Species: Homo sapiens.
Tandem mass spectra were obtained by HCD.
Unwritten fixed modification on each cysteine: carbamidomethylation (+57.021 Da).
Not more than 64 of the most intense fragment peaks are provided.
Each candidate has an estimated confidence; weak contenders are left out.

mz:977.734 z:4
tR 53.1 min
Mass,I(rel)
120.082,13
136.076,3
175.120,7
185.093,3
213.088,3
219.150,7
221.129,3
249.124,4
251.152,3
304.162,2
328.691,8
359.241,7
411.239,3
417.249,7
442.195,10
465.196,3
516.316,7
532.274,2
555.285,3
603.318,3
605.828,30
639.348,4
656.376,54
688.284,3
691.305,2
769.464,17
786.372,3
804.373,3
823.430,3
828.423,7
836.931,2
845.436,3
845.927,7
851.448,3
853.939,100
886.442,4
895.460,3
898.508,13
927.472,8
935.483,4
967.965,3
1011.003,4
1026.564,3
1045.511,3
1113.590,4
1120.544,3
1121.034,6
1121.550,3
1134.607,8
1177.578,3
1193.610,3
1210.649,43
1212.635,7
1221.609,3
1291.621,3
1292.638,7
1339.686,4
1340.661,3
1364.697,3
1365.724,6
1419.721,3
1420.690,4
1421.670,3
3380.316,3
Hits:
* FTETETILQPAN[Deamidated]KVESVSSEETFEPSQELPAEALR (confidence 0.65)
* FTETETILQPANKVESVSSEETFEPSQELPAEALR as its M+1 isotope (confidence 0.15)
* FTETETILQ[Deamidated]PANKVESVSSEETFEPSQELPAEALR (confidence 0.05)
Protein: Glycogenin-2 (GYG2, O15488); Position in protein: 405-439; Species: Homo sapiens; Neutral mass: 3906.907 Da
Annotation, taking the likeliest candidate: 175.12: y1; 359.24: y3; 656.38: y6; 328.69: y6(2+); 769.46: y7; 898.51: y8; 1026.56: y9; 1113.59: y10; 1210.65: y11; 605.83: y11(2+); 1339.69: y12; 1177.58: y32(3+); 249.12: b2; 935.48: b8; 895.46: b16(2+); 639.35: y6-NH3; 1193.61: y11-NH3; 691.31: b6-H2O; 804.37: b7-H2O; 1045.51: b9-H2O; 886.44: b16-H2O(2+); 221.13: a2; 185.09: int PS; 442.20: int EPSQ; 120.08: F immonium